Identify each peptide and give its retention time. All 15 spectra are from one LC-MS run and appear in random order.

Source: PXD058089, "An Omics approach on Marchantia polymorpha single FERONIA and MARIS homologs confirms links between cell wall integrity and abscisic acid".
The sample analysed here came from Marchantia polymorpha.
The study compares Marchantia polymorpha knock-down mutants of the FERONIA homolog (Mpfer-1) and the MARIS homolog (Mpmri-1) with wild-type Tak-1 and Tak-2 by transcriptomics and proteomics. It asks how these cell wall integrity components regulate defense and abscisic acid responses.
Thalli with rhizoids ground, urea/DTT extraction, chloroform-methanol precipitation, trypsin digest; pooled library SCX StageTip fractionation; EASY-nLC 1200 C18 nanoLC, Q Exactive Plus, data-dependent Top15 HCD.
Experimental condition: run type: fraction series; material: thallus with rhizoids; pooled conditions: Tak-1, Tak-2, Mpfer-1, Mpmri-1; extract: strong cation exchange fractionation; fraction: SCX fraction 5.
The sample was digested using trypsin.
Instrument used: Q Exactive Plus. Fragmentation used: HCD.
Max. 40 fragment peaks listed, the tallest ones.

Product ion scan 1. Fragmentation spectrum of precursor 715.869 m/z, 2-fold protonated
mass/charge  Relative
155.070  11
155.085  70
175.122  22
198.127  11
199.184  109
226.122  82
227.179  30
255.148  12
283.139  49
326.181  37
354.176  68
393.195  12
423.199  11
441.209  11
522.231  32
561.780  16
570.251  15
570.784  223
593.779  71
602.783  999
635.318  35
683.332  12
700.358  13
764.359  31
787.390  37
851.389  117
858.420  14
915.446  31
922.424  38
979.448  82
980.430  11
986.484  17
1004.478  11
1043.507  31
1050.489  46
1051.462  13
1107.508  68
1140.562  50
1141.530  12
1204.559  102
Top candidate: LIPGAGASEIEM(ox)AR (prob. 99%)
What each peak is:
b2 227.179
internal-PGAG 283.139
internal-PGAGA 354.176
y3 393.195
internal-PGAGAS 441.209
y4 522.231
y12-CH4SO^2+ 570.784
y12-H2O^2+ 593.779
y12^2+ 602.783
y5 635.318
y6-CH4SO 700.358
y6 764.359
y7-CH4SO 787.390
y7 851.389
y9-CH4SO 915.446
y8 922.424
y9 979.448
y10-CH4SO 986.484
y11-CH4SO 1043.507
y10 1050.489
y11 1107.508
y12-CH4SO 1140.562
y12 1204.559
Retention time: 60.2 min

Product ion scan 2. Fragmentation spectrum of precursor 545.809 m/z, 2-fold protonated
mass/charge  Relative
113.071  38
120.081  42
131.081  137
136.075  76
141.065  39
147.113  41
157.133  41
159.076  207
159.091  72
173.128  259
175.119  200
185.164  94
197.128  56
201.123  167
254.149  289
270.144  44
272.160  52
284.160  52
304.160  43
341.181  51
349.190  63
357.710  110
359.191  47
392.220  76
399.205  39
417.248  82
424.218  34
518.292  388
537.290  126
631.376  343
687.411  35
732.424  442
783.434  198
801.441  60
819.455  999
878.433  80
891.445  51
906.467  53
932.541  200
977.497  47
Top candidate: ASLSTLTLER (prob. 99%)
What each peak is:
a2 131.081
b2-H2O 141.065
b2 159.076
internal-SL-CO 173.128
y1 175.119
internal-SL 201.123
b3-H2O 254.149
b3 272.160
y2 304.160
b4-H2O 341.181
y6-H2O^2+ 357.710
b4 359.191
y3 417.248
y4 518.292
precursor-NH3^2+ 537.290
y5 631.376
y6 732.424
y7-H2O 801.441
y7 819.455
y8 932.541
Retention time: 62.4 min

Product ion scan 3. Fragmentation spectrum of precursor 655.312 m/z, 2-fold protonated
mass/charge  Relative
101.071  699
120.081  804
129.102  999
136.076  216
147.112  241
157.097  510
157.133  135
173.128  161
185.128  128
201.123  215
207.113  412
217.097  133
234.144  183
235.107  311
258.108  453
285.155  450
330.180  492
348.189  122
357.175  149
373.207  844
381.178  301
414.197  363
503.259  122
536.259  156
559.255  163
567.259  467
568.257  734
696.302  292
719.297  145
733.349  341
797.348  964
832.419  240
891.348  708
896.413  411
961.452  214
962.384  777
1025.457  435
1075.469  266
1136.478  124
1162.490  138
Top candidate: GVQEVTEWM(ox)SK (prob. 90%)
What each peak is:
immonium Q 101.071
a2 129.102
y1 147.112
b2 157.097
internal-VT-CO 173.128
internal-VT 201.123
y2 234.144
internal-QE 258.108
b3 285.155
internal-VQE 357.175
y3 381.178
b4 414.197
y4-CH4SO 503.259
y4 567.259
y9-H2O^2+ 568.257
y5 696.302
y6-CH4SO 733.349
y6 797.348
y7-CH4SO 832.419
y7 896.413
y8 1025.457
Retention time: 52.5 min

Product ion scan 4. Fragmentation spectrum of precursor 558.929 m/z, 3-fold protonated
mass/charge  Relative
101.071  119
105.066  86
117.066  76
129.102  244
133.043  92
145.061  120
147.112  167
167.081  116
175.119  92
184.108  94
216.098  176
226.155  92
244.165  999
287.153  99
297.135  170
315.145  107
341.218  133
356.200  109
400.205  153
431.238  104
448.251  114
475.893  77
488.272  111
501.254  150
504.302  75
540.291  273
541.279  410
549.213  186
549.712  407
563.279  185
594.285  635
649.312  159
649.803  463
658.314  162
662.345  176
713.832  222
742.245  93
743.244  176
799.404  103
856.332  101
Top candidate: GSSQQGETTHVDSVSR (prob. 99%)
What each peak is:
immonium Q 101.071
a2 117.066
b2 145.061
y1 175.119
y7^2+ 400.205
y4 448.251
y9^2+ 501.254
y5 563.279
y11^2+ 594.285
y12-H2O^2+ 649.312
y12-NH3^2+ 649.803
y12^2+ 658.314
y6 662.345
y13-NH3^2+ 713.832
y7 799.404
Retention time: 17.6 min

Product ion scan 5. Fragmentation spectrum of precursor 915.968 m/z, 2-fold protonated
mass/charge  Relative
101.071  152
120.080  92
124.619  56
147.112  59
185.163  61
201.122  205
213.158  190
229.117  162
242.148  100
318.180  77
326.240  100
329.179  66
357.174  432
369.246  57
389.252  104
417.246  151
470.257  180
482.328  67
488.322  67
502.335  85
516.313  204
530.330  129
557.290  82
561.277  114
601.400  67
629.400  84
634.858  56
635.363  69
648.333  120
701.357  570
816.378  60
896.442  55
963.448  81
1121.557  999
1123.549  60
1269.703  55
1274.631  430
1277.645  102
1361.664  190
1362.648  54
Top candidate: DIQLSPTIFDPGDWVK (prob. 99%)
What each peak is:
immonium Q 101.071
immonium F 120.080
y1 147.112
a2 201.122
b2 229.117
internal-IQ 242.148
a3 329.179
b3 357.174
b4 470.257
b5 557.290
y6 701.357
y7 816.378
y8 963.448
y11 1274.631
y12 1361.664
Retention time: 97.3 min

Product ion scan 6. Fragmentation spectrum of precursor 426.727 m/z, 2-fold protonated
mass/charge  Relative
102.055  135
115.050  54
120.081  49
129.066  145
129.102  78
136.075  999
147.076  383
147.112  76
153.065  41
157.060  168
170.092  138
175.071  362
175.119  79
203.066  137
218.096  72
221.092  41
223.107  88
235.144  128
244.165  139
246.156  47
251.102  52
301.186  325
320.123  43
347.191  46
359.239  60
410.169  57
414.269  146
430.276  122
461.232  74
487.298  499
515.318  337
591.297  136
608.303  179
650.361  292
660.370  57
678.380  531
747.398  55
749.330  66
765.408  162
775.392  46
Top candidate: SSYTIGPK (prob. 99%)
What each peak is:
y1-H2O 129.102
immonium Y 136.075
a2 147.076
y1 147.112
b2-H2O 157.060
b2 175.071
internal-SY-CO 223.107
y2 244.165
internal-SY 251.102
y3 301.186
b3-H2O 320.123
y4 414.269
y5 515.318
y6-H2O 660.370
y6 678.380
y7-H2O 747.398
y7 765.408
Retention time: 28.2 min

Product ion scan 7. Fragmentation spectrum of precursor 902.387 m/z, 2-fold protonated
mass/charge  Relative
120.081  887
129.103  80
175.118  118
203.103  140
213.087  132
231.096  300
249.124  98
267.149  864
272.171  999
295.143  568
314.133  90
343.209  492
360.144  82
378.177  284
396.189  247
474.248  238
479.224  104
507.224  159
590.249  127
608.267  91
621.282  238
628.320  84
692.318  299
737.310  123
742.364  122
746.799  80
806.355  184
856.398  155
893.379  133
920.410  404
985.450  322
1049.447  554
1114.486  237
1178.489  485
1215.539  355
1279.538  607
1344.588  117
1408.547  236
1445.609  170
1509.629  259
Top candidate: FFTETEENNAM(ox)MAPR (prob. 95%); FFTETEENNAMM(ox)APR (prob. 5%)
What each peak is for the leading candidate:
immonium F 120.081
y1 175.118
internal-TE-CO 203.103
internal-TE-H2O 213.087
internal-TE 231.096
internal-FT 249.124
a2 267.149
y2 272.171
b2 295.143
y3 343.209
b3-H2O 378.177
b3 396.189
y4 474.248
b4-H2O 507.224
b5-H2O 608.267
y5 621.282
y6-CH4SO 628.320
y6 692.318
b6-H2O 737.310
y7-CH4SO 742.364
y13-NH3^2+ 746.799
y7 806.355
precursor-H2O^2+ 893.379
y8 920.410
y9-CH4SO 985.450
y9 1049.447
y10-CH4SO 1114.486
y10 1178.489
y11-CH4SO 1215.539
y11 1279.538
y12-CH4SO 1344.588
y13 1509.629
Retention time: 59.8 min

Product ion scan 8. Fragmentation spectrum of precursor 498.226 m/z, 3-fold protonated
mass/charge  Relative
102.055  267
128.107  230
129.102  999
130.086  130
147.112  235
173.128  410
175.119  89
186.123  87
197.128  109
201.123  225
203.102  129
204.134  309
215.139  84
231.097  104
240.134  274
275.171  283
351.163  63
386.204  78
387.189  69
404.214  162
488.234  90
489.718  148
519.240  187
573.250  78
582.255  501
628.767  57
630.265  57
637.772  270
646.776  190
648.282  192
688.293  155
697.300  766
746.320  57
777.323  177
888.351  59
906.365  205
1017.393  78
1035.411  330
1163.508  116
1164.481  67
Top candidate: VTEKEEEEDEAGK (prob. 99%)
What each peak is:
immonium E 102.055
y1-H2O 129.102
y1-NH3 130.086
y1 147.112
a2 173.128
y2-H2O 186.123
b2 201.123
internal-TE-CO 203.102
y2 204.134
internal-TE 231.097
y3 275.171
y4-H2O 386.204
y4-NH3 387.189
y4 404.214
internal-TEKE 488.234
y5 519.240
y10-H2O^2+ 573.250
y10^2+ 582.255
y6-H2O 630.265
y11-H2O^2+ 637.772
y11^2+ 646.776
y6 648.282
y12-H2O^2+ 688.293
y12^2+ 697.300
y7 777.323
y8-H2O 888.351
y8 906.365
y9-H2O 1017.393
y9 1035.411
y10 1163.508
Retention time: 11.1 min

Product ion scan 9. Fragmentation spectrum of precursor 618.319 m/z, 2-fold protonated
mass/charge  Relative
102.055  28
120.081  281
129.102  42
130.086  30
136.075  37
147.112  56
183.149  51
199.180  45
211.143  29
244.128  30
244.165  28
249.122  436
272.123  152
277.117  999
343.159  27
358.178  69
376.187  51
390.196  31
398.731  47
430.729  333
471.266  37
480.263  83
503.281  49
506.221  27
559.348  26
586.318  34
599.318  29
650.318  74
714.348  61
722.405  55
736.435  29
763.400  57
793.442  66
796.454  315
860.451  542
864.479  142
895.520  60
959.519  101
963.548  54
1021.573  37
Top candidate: FEVPLM(ox)IQDK (prob. 99%)
What each peak is:
immonium E 102.055
immonium F 120.081
y1-H2O 129.102
y1-NH3 130.086
y1 147.112
internal-PL-CO 183.149
internal-PL 211.143
y2-H2O 244.128
a2 249.122
b2 277.117
b3-H2O 358.178
b3 376.187
y3 390.196
y7-CH4SO^2+ 398.731
y7^2+ 430.729
y8^2+ 480.263
y4 503.281
b5 586.318
internal-PLM(ox)IQ 599.318
y5 650.318
internal-PLM(ox)IQD 714.348
y6 763.400
y7-CH4SO 796.454
y7 860.451
y8-CH4SO 895.520
y8 959.519
Retention time: 77.7 min

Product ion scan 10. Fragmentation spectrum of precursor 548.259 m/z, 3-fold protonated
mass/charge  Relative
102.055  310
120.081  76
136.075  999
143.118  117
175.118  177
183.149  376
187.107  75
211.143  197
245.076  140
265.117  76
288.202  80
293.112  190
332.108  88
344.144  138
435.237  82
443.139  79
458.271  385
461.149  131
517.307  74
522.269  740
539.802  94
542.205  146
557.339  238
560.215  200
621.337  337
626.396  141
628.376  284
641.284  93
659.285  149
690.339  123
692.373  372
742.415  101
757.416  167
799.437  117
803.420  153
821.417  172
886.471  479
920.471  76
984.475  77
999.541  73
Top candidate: VSEDEVYEAVSM(ox)LR (prob. 99%)
What each peak is:
immonium E 102.055
immonium Y 136.075
y1 175.118
b2 187.107
internal-ED 245.076
internal-YE-CO 265.117
y2 288.202
internal-YE 293.112
internal-SED 332.108
internal-DEV 344.144
y3 435.237
y4-CH4SO 458.271
internal-SEDE 461.149
y4 522.269
b5-H2O 542.205
y5-CH4SO 557.339
b5 560.215
y5 621.337
y6-CH4SO 628.376
b6 659.285
y6 692.373
y7-CH4SO 757.416
y7 821.417
y8 984.475
Retention time: 84.7 min

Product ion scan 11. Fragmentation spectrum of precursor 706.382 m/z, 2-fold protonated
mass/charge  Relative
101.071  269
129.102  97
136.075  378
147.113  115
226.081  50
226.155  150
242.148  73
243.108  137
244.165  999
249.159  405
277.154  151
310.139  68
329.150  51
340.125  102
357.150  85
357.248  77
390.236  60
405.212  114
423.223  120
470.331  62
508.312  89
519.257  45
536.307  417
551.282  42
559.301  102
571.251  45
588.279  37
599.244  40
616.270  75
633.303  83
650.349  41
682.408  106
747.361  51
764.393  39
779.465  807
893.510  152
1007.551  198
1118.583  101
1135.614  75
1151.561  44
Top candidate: YLQNNPPDLIPK (prob. 99%)
What each peak is:
immonium Q 101.071
y1-H2O 129.102
immonium Y 136.075
y1 147.113
y2-H2O 226.155
internal-LQ 242.148
internal-QN 243.108
y2 244.165
a2 249.159
b2 277.154
internal-PPD 310.139
internal-QNN 357.150
y3 357.248
y7^2+ 390.236
b3 405.212
internal-PPDL 423.223
y4 470.331
b4 519.257
internal-PPDLI 536.307
y10-H2O^2+ 559.301
b5-NH3 616.270
b5 633.303
y6 682.408
y7 779.465
y8 893.510
y9 1007.551
y10-NH3 1118.583
y10 1135.614
b10-NH3 1151.561
Retention time: 69.9 min

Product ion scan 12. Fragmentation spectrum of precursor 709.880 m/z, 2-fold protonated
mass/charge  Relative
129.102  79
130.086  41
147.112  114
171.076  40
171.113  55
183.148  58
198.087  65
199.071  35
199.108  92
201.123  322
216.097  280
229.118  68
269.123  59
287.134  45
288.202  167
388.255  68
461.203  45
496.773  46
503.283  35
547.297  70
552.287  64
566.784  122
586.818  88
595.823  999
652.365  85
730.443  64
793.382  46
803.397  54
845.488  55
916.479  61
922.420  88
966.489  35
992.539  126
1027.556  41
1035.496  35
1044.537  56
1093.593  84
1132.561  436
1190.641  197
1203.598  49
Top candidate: DLPTFDKVDLQK (prob. 99%)
What each peak is:
y1-H2O 129.102
y1-NH3 130.086
y1 147.112
internal-PT-CO 171.113
internal-PT 199.108
a2 201.123
b2 229.118
y3 388.255
internal-PTFD 461.203
y8^2+ 496.773
y4 503.283
y9^2+ 547.297
y10-H2O^2+ 586.818
y10^2+ 595.823
y11^2+ 652.365
y6 730.443
b8 916.479
y8 992.539
y9 1093.593
y10 1190.641
Retention time: 72.8 min

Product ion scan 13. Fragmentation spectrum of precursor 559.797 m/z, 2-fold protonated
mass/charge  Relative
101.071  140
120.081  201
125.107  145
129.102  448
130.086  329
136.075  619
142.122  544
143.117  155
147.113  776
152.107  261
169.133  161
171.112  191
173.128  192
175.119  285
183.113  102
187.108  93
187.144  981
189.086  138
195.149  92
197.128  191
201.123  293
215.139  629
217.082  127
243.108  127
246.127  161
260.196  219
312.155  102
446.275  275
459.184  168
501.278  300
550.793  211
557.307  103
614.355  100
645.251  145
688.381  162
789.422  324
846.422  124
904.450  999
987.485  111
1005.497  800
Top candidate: LTDTNQWIK (prob. 99%)
What each peak is:
immonium Q 101.071
y1-H2O 129.102
y1-NH3 130.086
y1 147.113
a2 187.144
internal-TD-CO 189.086
b2-H2O 197.128
b2 215.139
internal-TD 217.082
internal-NQ 243.108
y2 260.196
b3-H2O 312.155
y3 446.275
internal-DTNQ 459.184
precursor-H2O^2+ 550.793
y4-NH3 557.307
y5 688.381
y6 789.422
y7 904.450
y8-H2O 987.485
y8 1005.497
Retention time: 53.1 min

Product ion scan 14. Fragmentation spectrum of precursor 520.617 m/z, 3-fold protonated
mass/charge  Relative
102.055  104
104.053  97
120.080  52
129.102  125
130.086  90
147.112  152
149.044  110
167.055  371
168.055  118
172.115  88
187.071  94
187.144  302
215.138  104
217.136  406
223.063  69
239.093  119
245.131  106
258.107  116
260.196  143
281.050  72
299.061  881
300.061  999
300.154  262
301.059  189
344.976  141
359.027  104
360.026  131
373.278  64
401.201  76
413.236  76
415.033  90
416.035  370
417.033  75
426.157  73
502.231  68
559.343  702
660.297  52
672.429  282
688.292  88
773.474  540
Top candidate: MIEGAEGVTLGELLK (prob. 99%)
What each peak is:
immonium E 102.055
immonium M 104.053
y1-H2O 129.102
y1-NH3 130.086
y1 147.112
y3^2+ 187.144
a2 217.136
b2 245.131
internal-EGA 258.107
y2 260.196
internal-IEG 300.154
y3 373.278
internal-TLGE 401.201
internal-LGEL 413.236
b5 502.231
y5 559.343
a7 660.297
y6 672.429
b7 688.292
y7 773.474
Retention time: 87.1 min

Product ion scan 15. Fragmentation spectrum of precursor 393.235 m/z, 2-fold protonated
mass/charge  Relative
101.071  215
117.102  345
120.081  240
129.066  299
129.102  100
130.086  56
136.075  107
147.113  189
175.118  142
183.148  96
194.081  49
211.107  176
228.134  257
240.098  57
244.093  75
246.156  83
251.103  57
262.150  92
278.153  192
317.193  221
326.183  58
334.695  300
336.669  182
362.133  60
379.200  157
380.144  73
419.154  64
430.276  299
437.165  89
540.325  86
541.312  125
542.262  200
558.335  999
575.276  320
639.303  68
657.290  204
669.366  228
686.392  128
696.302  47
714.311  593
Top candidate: VQQIAAR (prob. 99%)
What each peak is:
immonium Q 101.071
y1 175.118
b2-NH3 211.107
b2 228.134
y2 246.156
y3 317.193
y4 430.276
y5-NH3 541.312
y5 558.335
y6-NH3 669.366
y6 686.392
Probable second peptide in the scan: AGDYTMK (2+), giving b2 129.066, y1 147.113, b3 244.093, y2 278.153, y3 379.200, y4 542.262, y5 657.290, y6 714.311
Retention time: 14.3 min